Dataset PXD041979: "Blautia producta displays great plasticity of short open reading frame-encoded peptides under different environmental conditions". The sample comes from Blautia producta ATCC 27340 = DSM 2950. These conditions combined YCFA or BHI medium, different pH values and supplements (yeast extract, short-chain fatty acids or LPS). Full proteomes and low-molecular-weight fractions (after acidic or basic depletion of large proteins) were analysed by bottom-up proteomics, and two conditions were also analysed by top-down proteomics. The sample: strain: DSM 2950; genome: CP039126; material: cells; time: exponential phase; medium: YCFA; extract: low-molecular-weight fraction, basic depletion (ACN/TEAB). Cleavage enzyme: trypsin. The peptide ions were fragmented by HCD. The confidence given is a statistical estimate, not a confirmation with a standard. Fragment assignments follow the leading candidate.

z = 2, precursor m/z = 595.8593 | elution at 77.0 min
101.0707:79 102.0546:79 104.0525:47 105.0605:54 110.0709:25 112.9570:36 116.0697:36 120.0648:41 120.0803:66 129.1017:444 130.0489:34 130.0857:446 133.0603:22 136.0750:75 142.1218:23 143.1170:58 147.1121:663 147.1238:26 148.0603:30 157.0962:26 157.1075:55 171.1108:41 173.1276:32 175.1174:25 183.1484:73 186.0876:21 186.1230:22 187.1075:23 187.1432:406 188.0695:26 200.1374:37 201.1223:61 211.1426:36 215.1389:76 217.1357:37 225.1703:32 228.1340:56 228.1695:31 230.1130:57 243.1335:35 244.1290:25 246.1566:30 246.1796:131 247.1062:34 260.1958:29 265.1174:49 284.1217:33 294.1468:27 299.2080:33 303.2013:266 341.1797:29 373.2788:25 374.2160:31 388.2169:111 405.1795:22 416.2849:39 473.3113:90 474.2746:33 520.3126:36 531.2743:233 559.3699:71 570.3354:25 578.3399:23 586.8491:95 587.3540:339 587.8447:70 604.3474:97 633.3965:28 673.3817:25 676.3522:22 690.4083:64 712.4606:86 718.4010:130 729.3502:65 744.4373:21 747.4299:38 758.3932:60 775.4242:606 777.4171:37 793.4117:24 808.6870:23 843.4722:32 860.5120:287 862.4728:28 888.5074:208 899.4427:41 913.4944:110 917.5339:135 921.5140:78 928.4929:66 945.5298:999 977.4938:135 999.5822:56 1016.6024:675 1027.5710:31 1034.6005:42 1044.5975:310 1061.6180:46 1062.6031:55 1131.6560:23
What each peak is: 945.5298 b9, 1016.6024 a10, 147.1121 y1, 775.4242 b7, 130.0857 y1-NH3, 129.1017 y1-H2O, 1044.5975 b10, 860.5120 a8, 303.2013 y3, 888.5074 b8, 917.5339 a9, 246.1796 y2, 718.4010 b6, 388.2169 b7 2+, 604.3474 y6, 586.8491 parent-H2O 2+, 921.5140 y9, 120.0803 imm F, 690.4083 a6, 758.3932 b7-NH3, 143.1170 internal GI-CO, 228.1340 internal GLG, 104.0525 imm M, 1034.6005 y10, 171.1108 internal GI, 416.2849 y4, 747.4299 a7, 1027.5710 b10-NH3, 228.1695 y2-H2O, 157.0962 internal GV, 570.3354 b5-NH3
Sequence: RIFGIMGLGVK (99%)
Backbone bonds with an ion: 8 of 10; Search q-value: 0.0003; Source protein: HPr family phosphocarrier protein (GXM18_13170, A0ABX6J8F5); Species: Blautia producta; Observed mass: 1189.704 Da; Residues whose order the peaks leave open: F3-I5